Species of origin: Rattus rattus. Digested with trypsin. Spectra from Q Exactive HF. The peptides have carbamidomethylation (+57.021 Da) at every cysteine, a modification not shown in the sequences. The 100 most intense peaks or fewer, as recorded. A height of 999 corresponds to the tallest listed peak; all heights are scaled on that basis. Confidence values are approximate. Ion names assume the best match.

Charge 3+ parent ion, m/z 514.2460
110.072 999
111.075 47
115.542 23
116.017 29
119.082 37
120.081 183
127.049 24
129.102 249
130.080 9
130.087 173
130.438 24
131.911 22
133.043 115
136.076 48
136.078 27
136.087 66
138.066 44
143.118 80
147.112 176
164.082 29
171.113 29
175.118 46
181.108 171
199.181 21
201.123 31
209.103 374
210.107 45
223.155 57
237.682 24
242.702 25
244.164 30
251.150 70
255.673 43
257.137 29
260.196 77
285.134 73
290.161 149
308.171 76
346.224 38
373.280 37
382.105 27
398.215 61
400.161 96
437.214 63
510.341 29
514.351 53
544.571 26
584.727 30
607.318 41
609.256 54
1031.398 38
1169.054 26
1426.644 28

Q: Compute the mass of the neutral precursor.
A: (m/z − 1.00728) × 3 = 1539.716 Da.

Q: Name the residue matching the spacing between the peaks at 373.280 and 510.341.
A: Observed 137.061, residue mass 137.059, matched to histidine (H).

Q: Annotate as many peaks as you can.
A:
mz,ion
147.11,y1+
260.20,y2+
373.28,y3+
510.34,y4+
255.67,y4++
209.10,b2+
308.17,b3+
437.21,b4+
609.26,b6+
1031.40,b9+
584.73,b10++
129.10,y1-H2O+
130.09,y1-NH3+
290.16,b3-H2O+
181.11,a2+
143.12,internal-AV-CO
171.11,internal-AV
223.16,internal-HI-CO
251.15,internal-HI
285.13,internal-FH
398.22,internal-FHI
400.16,internal-DFH
110.07,imm H
120.08,imm F
133.04,imm C(cam)
111.08,imm H isotope
210.11,b2+ isotope

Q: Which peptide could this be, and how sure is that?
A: HAVEGDCDFHILK - high

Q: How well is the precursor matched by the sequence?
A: The error is +1.4 ppm, given a calculated m/z of 514.2453.